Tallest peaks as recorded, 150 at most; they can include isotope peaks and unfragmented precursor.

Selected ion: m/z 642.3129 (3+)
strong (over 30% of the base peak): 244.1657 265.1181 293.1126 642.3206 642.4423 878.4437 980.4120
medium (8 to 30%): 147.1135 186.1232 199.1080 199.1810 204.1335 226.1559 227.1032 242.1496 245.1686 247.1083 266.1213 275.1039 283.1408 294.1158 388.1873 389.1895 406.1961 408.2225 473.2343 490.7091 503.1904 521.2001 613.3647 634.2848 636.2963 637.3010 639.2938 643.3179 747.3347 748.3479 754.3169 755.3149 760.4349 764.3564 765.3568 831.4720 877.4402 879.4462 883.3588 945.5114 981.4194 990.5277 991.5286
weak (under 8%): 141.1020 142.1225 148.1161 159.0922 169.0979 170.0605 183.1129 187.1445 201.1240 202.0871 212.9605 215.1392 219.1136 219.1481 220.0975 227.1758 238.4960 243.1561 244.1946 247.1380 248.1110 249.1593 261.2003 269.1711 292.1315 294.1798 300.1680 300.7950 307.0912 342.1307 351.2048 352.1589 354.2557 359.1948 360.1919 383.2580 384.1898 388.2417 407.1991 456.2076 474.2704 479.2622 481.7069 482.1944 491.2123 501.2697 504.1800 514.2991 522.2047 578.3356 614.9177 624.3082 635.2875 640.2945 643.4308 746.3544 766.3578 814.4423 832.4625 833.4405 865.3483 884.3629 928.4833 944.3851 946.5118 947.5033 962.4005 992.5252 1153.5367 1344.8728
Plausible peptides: {"LTNK[+57.0215]VFANPEDC[+57.0215]AGFGK": "70%"}
Explained peaks:
- 147.1135: y1
- 148.1161: y1 isotope
- 186.1232: y2-H2O
- 187.1445: a2
- 204.1335: y2
- 215.1392: b2
- 283.1408: internal ANP
- 342.1307: internal PED
- 351.2048: y3
- 408.2225: y4
- 479.2622: y5
- 481.7069: y9-H2O++
- 482.1944: y9-NH3++
- 490.7091: y9++
- 491.2123: y9++ isotope
- 514.2991: b4
- 613.3647: b5
- 639.2938: y6
- 640.2945: y6 isotope
- 754.3169: y7
- 755.3149: y7 isotope
- 760.4349: b6
- 814.4423: b7-NH3
- 831.4720: b7
- 865.3483: y8-H2O
- 883.3588: y8
- 884.3629: y8 isotope
- 928.4833: b8-NH3
- 945.5114: b8
- 946.5118: b8 isotope
- 962.4005: y9-H2O
- 980.4120: y9
- 981.4194: y9 isotope

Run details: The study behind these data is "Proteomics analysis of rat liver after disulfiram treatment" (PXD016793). Sampled organism(s): Rattus norvegicus. The sample: strain: Sprague-Dawley; material: liver; treatment: disulfiram; dose: 100 mg/kg body weight; medium: standard diet; time: 12 weeks. enzyme=trypsin. For these measurements the instrument was Q Exactive and fragmentation was done by HCD.